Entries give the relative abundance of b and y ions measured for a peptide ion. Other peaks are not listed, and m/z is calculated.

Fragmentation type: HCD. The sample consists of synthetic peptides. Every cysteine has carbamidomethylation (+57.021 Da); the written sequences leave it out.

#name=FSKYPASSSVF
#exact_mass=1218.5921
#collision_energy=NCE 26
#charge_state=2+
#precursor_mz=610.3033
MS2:
166.086|82 [y1];235.108|16 [b2];265.155|47 [y2];347.682|2 [b6++];
352.187|3 [y3];363.203|16 [b3];391.198|15 [b7++];434.714|13 [b8++];
439.219|3 [y4];478.230|40 [b9++];526.266|45 [b4];527.764|19 [b10++];
623.319|5 [b5];694.341|50 [y7];781.388|18 [b7];857.404|15 [y8];
868.420|21 [b8];955.452|100 [b9];985.499|19 [y9];1054.520|47 [b10];
1072.531|13 [y10]

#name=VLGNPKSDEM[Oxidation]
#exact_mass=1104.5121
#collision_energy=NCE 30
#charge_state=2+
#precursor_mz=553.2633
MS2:
166.053|40 [y1];213.160|47 [b2];270.181|6 [b3];384.224|8 [b4];
503.729|7 [y9++];722.303|65 [y6];836.345|7 [y7];893.367|100 [y8];
940.473|13 [b9];1006.451|14 [y9]

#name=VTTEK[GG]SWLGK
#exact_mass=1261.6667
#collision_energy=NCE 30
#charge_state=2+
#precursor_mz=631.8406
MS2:
147.113|14 [y1];201.123|46 [b2];204.134|83 [y2];302.171|1 [b3];
317.218|28 [y3];416.737|5 [y6++];431.214|3 [b4];481.259|9 [y7++];
503.298|24 [y4];530.277|2 [b8++];531.783|67 [y8++];558.788|2 [b9++];
582.306|59 [y9++];590.330|49 [y5];673.352|9 [b5];760.384|4 [b6];
832.468|46 [y6];946.463|5 [b7];961.510|40 [y7];1059.547|12 [b8];
1062.558|100 [y8];1116.568|2 [b9];1163.605|25 [y9]

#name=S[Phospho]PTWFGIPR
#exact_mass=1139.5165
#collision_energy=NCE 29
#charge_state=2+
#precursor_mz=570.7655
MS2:
175.119|7 [y1];265.058|16 [b2];272.172|38 [y2];366.106|8 [b3];
388.216|8 [y6++];442.277|53 [y4];589.346|100 [y5];775.425|76 [y6];
876.473|8 [y7]

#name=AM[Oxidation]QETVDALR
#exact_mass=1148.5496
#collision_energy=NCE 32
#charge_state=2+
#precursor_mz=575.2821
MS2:
175.119|17 [y1];219.080|46 [b2];288.203|6 [y2];347.138|15 [b3];
359.240|36 [y3];466.246|3 [y8++];474.267|34 [y4];476.181|5 [b4];
539.763|9 [y9++];573.336|25 [y5];577.229|1 [b5];674.383|62 [y6];
803.426|47 [y7];931.484|100 [y8]